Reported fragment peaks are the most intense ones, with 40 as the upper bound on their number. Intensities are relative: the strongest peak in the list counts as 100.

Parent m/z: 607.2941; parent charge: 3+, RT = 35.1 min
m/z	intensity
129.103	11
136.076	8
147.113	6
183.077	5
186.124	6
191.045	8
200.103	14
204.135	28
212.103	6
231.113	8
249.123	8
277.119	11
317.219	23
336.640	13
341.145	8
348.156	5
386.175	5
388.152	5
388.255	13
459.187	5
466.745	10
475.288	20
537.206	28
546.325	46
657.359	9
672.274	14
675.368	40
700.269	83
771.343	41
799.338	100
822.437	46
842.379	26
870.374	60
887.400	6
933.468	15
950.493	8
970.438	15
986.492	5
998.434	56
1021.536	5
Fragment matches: 147.113 -> y1 +K | 204.135 -> y2 +G | 317.219 -> y3 +L | 388.255 -> y4 +A | 475.288 -> y5 +S | 546.325 -> y6 +A | 675.368 -> y7 +E | 822.437 -> y8 +F | 950.493 -> y9 +Q | 1021.536 -> y10 +A | 537.206 -> b5 | 700.269 -> b6 +Y | 799.338 -> b7 +V | 870.374 -> b8 +A | 998.434 -> b9 +Q | 129.103 -> y1-H2O | 186.124 -> y2-H2O | 657.359 -> y7-H2O | 933.468 -> y9-NH3 | 466.745 -> y9-H2O++ | 191.045 -> b2-H2O | 672.274 -> a6 | 771.343 -> a7 | 842.379 -> a8 | 970.438 -> a9 | 200.103 -> int. AQ | 249.123 -> int. FE-CO | 277.119 -> int. FE | 348.156 -> int. FEA | 136.076 -> Y immonium
Potential peptides:
- EGGRDYVAQFEASALGK, carrying a sodium ion in place of a proton (+21.982 Da) at an undetermined site (90%)

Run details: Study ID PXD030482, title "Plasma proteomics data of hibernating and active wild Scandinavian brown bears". Species of origin: Ursus arctos arctos. EDTA plasma denatured with deoxycholate, reduced, alkylated, 50K MWCO filtration, permeate trypsin digested, StageTip desalted; nanoLC (C18, 60 min gradient) Q Exactive HF, data-dependent top-20 HCD, positive mode. Recorded for this sample: material: blood plasma (EDTA); extract: 50K MWCO filter permeate. Digestion protease: trypsin. Instrument: Q Exactive HF, HCD.